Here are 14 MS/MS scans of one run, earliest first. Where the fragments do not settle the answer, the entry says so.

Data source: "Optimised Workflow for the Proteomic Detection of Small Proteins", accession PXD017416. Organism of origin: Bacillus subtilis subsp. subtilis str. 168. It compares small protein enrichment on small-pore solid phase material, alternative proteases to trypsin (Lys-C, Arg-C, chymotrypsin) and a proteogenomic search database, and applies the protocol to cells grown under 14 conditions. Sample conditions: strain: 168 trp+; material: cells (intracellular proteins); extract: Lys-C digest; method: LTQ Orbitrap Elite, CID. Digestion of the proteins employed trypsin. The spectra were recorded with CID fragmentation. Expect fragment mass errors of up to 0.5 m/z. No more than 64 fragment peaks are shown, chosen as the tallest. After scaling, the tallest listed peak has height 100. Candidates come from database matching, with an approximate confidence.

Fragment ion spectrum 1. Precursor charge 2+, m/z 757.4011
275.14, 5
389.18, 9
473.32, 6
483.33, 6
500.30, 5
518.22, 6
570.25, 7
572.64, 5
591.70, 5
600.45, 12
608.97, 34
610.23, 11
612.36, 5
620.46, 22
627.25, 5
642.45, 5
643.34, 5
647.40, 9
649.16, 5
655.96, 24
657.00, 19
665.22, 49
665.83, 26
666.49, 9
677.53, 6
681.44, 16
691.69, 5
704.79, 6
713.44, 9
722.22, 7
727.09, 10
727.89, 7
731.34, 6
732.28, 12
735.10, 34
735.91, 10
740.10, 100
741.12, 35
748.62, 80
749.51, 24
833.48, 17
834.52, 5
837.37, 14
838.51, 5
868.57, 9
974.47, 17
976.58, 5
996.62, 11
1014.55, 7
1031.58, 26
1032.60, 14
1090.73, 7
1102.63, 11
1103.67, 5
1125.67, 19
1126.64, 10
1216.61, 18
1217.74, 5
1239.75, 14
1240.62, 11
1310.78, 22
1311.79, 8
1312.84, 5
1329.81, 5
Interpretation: not identified

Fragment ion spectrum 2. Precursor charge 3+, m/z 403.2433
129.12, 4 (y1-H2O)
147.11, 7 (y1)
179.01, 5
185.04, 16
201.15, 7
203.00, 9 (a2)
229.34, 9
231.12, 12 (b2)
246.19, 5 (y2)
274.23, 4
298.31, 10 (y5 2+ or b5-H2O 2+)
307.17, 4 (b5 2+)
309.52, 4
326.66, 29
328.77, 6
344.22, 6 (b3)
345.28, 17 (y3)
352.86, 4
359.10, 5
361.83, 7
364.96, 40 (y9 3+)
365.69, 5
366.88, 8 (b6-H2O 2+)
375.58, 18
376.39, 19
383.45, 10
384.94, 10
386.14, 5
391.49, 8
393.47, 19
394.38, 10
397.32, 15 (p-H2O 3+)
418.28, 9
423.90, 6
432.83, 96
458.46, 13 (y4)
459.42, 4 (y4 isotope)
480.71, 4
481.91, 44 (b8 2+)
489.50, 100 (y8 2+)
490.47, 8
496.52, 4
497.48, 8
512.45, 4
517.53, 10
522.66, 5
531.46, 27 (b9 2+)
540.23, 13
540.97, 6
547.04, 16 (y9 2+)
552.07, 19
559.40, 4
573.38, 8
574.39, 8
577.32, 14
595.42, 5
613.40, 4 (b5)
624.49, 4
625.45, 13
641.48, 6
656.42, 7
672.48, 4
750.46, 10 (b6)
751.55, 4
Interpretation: DDIIRHIVVK
Confidence: 99%
Lower-ranked matches: none close
Bond coverage: 8 of 9; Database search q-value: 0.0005; Protein match: Small ribosomal subunit protein bS6 (rpsF, P21468)

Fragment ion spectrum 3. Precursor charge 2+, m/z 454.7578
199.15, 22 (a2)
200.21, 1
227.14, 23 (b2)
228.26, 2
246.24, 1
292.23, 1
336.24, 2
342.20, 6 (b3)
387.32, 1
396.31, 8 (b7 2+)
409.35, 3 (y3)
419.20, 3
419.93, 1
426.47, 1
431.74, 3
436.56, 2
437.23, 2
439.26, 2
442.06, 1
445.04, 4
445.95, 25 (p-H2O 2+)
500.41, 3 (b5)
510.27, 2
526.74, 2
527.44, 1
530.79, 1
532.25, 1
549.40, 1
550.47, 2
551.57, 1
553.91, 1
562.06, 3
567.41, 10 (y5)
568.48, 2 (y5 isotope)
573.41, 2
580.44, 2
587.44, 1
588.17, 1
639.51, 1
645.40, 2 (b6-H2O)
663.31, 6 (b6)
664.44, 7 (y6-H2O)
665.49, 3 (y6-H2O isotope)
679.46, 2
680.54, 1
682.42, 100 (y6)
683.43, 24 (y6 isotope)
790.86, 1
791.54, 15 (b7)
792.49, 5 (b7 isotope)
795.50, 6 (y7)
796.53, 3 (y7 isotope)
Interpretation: LLDGTYKV
Confidence: 99%
Lower-ranked matches: none close
Bond coverage: 6 of 7; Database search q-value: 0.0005; Protein match: Flagellin (hag, P02968)

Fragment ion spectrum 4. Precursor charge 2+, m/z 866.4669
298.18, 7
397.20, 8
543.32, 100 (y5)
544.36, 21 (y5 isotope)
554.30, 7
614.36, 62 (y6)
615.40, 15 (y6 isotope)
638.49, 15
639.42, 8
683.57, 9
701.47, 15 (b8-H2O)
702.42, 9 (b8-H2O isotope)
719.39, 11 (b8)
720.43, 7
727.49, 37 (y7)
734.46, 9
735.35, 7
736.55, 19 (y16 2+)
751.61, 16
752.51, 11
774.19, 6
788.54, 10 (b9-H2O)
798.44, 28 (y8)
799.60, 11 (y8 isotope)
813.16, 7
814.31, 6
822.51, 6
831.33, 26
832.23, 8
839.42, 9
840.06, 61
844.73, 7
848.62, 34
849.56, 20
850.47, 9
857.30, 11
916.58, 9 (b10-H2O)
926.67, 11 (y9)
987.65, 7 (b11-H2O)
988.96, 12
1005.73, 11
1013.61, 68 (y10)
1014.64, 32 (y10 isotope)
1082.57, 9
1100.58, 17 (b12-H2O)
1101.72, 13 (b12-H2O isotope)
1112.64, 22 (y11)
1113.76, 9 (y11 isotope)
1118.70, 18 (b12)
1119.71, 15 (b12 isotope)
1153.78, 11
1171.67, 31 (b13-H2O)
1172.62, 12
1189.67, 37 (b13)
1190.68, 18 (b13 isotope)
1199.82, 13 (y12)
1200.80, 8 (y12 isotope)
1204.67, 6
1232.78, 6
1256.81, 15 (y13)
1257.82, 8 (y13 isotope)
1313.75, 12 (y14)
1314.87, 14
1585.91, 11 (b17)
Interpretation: LFSAGGSVSQALAPEAVK
Confidence: 99%
Lower-ranked matches: none close
Bond coverage: 12 of 17; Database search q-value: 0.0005; Protein match: Aspartate-semialdehyde dehydrogenase (asd, Q04797)

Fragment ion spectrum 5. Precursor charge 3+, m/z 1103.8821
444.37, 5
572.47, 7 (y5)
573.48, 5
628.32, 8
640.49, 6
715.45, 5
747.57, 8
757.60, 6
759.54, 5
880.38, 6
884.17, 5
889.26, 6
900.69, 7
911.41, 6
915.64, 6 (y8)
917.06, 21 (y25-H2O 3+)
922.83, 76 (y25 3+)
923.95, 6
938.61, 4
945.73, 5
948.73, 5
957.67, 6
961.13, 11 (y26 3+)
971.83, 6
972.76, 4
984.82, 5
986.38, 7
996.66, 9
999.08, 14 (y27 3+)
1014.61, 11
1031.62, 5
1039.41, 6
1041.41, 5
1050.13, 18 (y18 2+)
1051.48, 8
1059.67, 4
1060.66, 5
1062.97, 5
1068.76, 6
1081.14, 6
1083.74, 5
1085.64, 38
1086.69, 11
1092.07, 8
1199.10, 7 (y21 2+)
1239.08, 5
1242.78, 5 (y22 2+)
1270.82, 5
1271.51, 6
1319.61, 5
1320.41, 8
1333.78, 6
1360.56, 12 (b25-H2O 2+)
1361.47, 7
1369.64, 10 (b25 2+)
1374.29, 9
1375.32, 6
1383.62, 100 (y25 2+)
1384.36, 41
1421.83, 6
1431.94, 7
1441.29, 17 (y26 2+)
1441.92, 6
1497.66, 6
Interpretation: ESVLDPQGSAVQHALHSMTYNEVQ(deam)DVRIGK
Confidence: 55%
Lower-ranked matches: ESVLDPQGSAVQHALHSMTYN(deam)EVQDVRIGK - 15%; something unlisted - 30%
Localization is not certain.

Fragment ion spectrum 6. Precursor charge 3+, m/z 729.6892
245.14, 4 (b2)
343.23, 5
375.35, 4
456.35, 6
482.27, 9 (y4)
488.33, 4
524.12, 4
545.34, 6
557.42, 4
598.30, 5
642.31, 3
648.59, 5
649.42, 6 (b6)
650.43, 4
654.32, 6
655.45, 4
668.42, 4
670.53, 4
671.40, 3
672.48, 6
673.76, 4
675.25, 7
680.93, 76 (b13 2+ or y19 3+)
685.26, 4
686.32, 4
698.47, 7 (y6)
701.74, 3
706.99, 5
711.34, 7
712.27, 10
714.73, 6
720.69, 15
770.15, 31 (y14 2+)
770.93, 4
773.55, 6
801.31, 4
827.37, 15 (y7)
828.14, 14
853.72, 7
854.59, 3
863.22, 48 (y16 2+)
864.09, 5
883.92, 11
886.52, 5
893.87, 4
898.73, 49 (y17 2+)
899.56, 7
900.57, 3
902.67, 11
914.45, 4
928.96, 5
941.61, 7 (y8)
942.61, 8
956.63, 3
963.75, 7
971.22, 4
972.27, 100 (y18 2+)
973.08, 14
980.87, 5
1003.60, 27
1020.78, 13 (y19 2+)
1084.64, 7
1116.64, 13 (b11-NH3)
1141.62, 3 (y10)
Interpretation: FPFAAN(deam)GRALSLNETDGFMK
Confidence: 90%
Lower-ranked matches: none close
Bond coverage: 10 of 19; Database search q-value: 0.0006; Protein match: Dihydrolipoyl dehydrogenase (pdhD, P21880)

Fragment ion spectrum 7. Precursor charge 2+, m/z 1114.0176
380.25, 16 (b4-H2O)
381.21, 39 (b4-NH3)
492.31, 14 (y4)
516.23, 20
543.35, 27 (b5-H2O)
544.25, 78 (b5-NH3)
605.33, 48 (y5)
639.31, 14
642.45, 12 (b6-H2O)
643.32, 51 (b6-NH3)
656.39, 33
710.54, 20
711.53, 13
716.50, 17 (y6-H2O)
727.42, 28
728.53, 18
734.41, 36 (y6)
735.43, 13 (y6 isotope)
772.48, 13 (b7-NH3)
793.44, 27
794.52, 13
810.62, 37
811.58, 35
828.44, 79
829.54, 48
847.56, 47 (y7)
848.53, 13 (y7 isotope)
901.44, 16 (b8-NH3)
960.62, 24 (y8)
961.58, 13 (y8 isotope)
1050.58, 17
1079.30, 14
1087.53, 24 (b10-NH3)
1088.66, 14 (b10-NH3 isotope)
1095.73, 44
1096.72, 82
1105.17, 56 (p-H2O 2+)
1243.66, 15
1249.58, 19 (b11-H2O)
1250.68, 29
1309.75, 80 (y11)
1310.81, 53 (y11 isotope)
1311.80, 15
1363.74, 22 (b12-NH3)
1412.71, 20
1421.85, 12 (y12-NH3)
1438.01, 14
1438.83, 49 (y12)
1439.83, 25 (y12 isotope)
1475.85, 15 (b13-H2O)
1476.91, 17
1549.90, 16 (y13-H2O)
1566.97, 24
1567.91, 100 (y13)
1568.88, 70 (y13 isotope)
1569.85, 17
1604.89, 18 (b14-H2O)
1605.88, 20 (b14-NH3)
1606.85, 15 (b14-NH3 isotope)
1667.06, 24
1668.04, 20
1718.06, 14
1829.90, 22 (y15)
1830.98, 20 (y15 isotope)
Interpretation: QPGDYVEQ(deam)GEYLLELETDK
Confidence: 98%
Lower-ranked matches: none close
Bond coverage: 9 of 18; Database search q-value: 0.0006; Protein match: Dihydrolipoyllysine-residue succinyltransferase component of 2-oxoglutarate dehydrogenase complex (odhB, P16263)

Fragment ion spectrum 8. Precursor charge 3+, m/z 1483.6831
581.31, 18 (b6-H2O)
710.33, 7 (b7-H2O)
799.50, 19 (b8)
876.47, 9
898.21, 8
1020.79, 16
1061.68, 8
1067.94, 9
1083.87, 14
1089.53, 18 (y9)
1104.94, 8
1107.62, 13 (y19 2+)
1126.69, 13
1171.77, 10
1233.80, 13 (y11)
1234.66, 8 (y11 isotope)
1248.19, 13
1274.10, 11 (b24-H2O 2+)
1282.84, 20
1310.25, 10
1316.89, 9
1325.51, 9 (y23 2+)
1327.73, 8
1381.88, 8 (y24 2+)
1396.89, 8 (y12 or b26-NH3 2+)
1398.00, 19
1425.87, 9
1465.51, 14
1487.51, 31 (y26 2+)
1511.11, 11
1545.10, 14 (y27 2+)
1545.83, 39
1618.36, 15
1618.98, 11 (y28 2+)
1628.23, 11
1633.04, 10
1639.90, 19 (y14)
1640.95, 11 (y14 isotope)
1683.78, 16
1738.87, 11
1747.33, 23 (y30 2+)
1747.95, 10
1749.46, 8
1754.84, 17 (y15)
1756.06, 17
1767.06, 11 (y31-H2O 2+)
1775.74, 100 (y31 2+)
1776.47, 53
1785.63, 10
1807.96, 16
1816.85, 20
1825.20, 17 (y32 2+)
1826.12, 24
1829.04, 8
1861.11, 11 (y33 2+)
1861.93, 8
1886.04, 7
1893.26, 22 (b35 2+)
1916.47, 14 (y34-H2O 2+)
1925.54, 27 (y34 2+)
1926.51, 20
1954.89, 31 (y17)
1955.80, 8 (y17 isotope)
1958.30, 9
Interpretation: EGVEAIEAVGQEFDPN(deam)LHQAVMQAEDENYGSNIVVEEMQK at M+1
Confidence: 80%
Lower-ranked matches: EGVEAIEAVGQ(deam)EFDPNLHQAVMQAEDENYGSNIVVEEMQK at M+1 - 5%; something unlisted - 15%
Protein match: Protein GrpE (grpE, P15874)

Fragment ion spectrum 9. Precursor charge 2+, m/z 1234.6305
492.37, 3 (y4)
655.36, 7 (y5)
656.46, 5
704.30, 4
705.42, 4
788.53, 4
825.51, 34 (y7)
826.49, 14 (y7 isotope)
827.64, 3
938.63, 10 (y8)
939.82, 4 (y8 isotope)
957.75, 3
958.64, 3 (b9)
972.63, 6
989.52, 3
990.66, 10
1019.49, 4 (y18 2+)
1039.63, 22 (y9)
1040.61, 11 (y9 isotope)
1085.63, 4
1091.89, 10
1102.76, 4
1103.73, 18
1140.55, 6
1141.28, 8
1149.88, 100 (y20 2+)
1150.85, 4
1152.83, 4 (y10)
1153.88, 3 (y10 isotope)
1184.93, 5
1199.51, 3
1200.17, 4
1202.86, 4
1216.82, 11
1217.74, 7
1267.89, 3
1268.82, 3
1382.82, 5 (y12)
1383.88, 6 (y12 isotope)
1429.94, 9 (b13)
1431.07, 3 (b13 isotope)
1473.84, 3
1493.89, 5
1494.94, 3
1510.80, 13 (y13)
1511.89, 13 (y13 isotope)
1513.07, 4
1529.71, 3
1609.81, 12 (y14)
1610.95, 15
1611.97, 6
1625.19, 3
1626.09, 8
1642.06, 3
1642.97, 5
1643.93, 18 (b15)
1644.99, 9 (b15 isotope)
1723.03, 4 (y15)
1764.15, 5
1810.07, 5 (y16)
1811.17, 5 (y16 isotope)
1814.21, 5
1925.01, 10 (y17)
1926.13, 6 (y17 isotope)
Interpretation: VAPYLN(deam)SLVQDDITIGIYDTEK
Confidence: 60%
Lower-ranked matches: VAPYLNSLVQDDITIGIYDTEK at M+1 - 20%; VAPYLNSLVQ(deam)DDITIGIYDTEK - 10%
Protein match: Putative sensory transducer protein YfmS (yfmS, O06477)

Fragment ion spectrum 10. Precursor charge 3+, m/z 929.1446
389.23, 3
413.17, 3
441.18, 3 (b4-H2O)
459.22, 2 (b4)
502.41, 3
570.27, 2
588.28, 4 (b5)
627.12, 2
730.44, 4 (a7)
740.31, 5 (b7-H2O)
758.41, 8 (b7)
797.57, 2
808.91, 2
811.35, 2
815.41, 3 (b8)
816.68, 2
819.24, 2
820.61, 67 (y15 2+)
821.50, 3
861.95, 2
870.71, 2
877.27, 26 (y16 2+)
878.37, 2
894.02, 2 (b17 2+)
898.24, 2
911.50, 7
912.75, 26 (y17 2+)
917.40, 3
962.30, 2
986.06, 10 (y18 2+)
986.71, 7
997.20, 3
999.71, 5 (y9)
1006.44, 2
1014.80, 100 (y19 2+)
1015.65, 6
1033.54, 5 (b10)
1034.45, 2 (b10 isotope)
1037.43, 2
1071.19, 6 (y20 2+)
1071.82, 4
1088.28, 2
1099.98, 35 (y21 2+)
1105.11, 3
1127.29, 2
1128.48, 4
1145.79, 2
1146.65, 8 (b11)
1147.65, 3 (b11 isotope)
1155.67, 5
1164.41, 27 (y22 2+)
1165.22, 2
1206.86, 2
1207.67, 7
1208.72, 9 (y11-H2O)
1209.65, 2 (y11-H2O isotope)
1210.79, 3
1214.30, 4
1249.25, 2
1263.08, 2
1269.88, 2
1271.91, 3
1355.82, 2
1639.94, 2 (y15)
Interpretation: EDDVEGIGFAIPSNDVKPIAEELLSK
Confidence: 90%
Lower-ranked matches: none close
Bond coverage: 9 of 25; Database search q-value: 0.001; Protein match: Serine protease Do-like HtrA (htrA, O34358)

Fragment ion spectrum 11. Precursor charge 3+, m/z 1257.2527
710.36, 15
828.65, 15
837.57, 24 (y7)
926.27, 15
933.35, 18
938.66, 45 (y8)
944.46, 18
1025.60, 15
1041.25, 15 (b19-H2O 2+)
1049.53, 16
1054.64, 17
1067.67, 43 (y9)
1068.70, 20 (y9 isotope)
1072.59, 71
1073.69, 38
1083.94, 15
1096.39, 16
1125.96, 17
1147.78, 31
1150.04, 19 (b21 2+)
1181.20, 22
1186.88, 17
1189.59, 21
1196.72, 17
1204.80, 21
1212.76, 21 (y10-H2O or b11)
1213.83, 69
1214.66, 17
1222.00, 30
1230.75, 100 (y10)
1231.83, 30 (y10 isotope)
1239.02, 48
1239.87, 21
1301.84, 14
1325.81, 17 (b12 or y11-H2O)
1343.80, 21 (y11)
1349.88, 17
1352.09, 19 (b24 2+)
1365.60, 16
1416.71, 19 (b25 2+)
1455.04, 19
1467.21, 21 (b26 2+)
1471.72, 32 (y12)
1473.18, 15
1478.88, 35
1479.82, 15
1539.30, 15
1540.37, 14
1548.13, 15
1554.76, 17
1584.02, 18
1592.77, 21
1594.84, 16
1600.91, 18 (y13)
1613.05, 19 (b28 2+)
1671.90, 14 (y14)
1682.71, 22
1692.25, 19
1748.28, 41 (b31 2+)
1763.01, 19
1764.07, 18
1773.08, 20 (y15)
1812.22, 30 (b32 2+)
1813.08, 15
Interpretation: N(deam)DPYALHVN(deam)GEIDDVDDITAEQLYETYQSAIQK
Confidence: 70%
Lower-ranked matches: NDPYALHVN(deam)GEIDDVDDITAEQLYETYQSAIQK at M+1 - 30%
Protein match: Probable inactive metalloprotease YmfF (ymfF, O31764)

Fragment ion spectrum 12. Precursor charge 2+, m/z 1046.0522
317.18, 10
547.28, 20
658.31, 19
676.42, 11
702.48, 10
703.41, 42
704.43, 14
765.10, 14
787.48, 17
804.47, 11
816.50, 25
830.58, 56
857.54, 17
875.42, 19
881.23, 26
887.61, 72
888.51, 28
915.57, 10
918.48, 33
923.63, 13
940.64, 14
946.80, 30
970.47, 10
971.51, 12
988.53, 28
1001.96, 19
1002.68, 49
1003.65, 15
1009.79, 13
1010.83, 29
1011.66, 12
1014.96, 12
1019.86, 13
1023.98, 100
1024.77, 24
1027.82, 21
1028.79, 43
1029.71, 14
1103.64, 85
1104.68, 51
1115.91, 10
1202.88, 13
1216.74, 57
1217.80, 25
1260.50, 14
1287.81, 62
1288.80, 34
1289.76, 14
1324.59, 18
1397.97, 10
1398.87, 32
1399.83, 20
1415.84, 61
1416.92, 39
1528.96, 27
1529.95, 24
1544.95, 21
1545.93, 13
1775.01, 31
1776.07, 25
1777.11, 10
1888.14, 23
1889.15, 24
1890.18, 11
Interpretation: unassigned

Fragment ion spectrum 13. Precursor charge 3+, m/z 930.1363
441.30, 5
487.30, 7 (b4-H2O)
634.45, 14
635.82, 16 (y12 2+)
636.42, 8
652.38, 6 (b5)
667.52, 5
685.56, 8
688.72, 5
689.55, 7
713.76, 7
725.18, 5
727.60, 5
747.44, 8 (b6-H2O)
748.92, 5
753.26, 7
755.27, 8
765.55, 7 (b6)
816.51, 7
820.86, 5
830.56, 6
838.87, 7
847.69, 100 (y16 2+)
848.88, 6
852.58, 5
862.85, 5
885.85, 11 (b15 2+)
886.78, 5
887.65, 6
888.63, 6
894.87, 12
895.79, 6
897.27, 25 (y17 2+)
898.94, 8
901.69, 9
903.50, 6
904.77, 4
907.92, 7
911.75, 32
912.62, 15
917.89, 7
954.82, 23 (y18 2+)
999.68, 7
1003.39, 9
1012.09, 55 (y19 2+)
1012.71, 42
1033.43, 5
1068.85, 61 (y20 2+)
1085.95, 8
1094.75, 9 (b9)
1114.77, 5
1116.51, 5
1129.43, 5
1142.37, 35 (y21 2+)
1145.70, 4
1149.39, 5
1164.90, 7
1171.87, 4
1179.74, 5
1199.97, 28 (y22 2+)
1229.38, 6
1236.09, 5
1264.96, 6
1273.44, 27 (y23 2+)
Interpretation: EIFDFIDDVPNLVRPANFPEGTPGK at M+1
Confidence: 60%
Lower-ranked matches: EIFDFIDDVPN(deam)LVRPANFPEGTPGK - 20%; EIFDFIDDVPNLVRPAN(deam)FPEGTPGK - 5%; something unlisted - 15%
Protein match: 2',3'-cyclic-nucleotide 2'-phosphodiesterase (ymdB, O31775)

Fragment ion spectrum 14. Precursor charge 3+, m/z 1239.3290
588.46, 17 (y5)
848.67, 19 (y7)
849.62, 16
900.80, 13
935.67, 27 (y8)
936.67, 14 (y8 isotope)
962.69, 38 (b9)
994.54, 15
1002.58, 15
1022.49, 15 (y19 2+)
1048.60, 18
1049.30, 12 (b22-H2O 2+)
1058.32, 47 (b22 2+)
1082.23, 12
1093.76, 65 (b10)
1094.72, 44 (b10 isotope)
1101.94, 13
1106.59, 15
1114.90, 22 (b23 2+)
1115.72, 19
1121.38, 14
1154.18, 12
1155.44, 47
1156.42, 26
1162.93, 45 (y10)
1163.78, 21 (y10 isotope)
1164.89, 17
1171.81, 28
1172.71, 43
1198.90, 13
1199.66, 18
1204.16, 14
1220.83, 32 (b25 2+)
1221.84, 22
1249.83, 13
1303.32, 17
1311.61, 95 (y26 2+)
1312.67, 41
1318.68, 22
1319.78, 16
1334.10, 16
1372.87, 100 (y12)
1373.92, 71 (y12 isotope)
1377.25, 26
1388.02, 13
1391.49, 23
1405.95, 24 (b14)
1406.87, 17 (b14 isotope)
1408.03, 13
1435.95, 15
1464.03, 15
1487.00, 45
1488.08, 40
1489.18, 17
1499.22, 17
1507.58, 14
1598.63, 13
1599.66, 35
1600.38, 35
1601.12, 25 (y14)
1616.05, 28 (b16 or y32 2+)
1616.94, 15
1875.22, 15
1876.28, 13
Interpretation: LEELGVHAIMPGASPIGSGQGILN(deam)PLNLSFIIEQAK at M+1
Confidence: 80%
Lower-ranked matches: something unlisted - 20%